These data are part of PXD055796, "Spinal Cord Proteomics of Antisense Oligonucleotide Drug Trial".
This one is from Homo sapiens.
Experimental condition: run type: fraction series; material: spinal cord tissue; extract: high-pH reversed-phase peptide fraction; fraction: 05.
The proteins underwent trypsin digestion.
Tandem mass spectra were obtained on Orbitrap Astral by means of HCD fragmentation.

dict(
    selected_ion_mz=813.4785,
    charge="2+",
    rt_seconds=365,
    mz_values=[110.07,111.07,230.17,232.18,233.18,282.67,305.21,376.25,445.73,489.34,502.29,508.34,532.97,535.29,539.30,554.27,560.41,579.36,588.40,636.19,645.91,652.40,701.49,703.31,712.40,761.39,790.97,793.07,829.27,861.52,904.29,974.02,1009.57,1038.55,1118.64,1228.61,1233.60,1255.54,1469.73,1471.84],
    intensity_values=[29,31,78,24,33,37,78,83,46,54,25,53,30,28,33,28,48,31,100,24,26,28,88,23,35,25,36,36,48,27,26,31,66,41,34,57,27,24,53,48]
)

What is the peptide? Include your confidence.
(tmtpro)-AIVIC(cam)GAEGK(tmtpro) - 99%

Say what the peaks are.
y(2) 508.34; y(7) 1038.55; b(1) 376.25; b(2) 489.34; b(3) 588.40; b(4) 701.49; b(5) 861.52; b(8) 1118.64; a(3) 560.41; intact tag 305.21

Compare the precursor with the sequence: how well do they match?
Referenced to the computed m/z of 813.4807, the error is -2.6 ppm.

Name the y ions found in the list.
y2 and y7.

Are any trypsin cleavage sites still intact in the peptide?
It has none.

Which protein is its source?
Peroxisomal bifunctional enzyme (EHHADH, Q08426), residues 47 to 56.